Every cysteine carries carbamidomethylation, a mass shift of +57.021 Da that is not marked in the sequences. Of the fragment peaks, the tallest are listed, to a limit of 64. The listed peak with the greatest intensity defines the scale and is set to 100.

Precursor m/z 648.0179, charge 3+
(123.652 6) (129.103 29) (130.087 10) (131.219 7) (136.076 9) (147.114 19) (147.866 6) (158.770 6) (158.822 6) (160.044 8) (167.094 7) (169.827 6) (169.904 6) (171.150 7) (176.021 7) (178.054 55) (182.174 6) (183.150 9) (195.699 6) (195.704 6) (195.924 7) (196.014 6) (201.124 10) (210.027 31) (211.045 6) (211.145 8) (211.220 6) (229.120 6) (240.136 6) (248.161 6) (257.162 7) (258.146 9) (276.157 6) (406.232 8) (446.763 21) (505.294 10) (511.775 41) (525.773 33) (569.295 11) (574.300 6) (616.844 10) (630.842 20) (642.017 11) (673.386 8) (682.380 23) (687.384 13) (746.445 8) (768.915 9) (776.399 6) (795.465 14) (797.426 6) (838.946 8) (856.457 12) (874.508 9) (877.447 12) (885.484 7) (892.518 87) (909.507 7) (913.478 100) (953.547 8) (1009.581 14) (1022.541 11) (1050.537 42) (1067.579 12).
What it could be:
1) VVGRDESLGHPLLYGTTK	near certain, 99%
Modifications: none
Formula: C86H140N24O27
Error: -0.1 ppm
Protein match: Segregation and condensation protein B (scpB, Q1Q5Y6)
Location: 135-152
Organism: Kuenenia stuttgartiensis
Neutral mass: 1941.032 Da
Ions assigned:
- y1-H2O, 129.103
- y1-NH3, 130.087
- immonium Y, 136.076
- y1, 147.114
- a2, 171.150
- internal PL-CO, 183.150
- internal SL, 201.124
- internal PL, 211.145
- internal SLG-H2O, 240.136
- y2, 248.161
- internal SLG, 258.146
- y4, 406.232
- y8++, 446.763
- b10++, 525.773
- y5, 569.295
- b11++, 574.300
- b12++, 630.842
- prec-H2O+++, 642.017
- y6, 682.380
- b13++, 687.384
- b14++, 768.915
- y7, 795.465
- b15++, 797.426
- b16-H2O++, 838.946
- b8, 856.457
- y8-H2O, 874.508
- a9, 885.484
- y8, 892.518
- b9, 913.478
- a10, 1022.541
- b10, 1050.537

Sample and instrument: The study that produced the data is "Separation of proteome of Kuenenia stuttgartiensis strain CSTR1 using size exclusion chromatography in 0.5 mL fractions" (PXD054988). The sample under study is from Candidatus Kuenenia stuttgartensis. Cell extract of the anammox bacterium Kuenenia stuttgartiensis strain CSTR1 was separated by size exclusion chromatography into 0.5 mL fractions. Each fraction and the crude extract were analysed by shotgun proteomics to map protein elution profiles. Cleaved with trypsin. The instrument was Orbitrap Fusion, and the fragmentation method was HCD.